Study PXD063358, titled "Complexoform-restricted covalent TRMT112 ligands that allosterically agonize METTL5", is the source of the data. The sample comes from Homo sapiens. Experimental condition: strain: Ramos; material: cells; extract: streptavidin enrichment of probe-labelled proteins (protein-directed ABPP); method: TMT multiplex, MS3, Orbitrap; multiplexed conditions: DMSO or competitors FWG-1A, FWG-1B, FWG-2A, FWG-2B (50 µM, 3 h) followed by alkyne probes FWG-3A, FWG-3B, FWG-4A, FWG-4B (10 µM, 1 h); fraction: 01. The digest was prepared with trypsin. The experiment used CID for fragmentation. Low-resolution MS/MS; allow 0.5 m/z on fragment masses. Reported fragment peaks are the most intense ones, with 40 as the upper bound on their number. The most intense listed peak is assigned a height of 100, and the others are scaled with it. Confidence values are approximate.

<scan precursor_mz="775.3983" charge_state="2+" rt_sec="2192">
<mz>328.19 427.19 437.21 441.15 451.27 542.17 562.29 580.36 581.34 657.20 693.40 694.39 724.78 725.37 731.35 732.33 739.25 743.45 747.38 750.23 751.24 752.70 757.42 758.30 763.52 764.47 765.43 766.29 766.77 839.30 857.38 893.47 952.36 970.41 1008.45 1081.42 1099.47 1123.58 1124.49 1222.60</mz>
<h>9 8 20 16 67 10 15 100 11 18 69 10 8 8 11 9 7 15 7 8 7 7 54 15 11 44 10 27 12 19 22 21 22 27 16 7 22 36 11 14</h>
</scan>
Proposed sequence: TPEVDDEALEK[TMTpro] - near certain
Modifications: a TMTpro tag on K11
Formula: C60[13C]7H109N13[15N]2O26
Precursor mass error: -1.5 ppm
Share of listed intensity explained: 76%
Measured neutral mass: 1548.782 Da
Fragment matches:
ion	m/z
b3	328.19
b4	427.19
y1	451.27
b5	542.17
y2-H2O or y7^2	562.29
y2	580.36
y2+i	581.34
b6	657.20
y3	693.40
y3+i	694.39
y10^2	725.37
y4-NH3	747.38
y4	764.47
y4+i	765.43
precursor-H2O^2	766.29
b8-H2O	839.30
b8	857.38
y5	893.47
b9-H2O	952.36
b9	970.41
y6	1008.45
b10-H2O	1081.42
b10	1099.47
y7	1123.58
y7+i	1124.49
y8	1222.60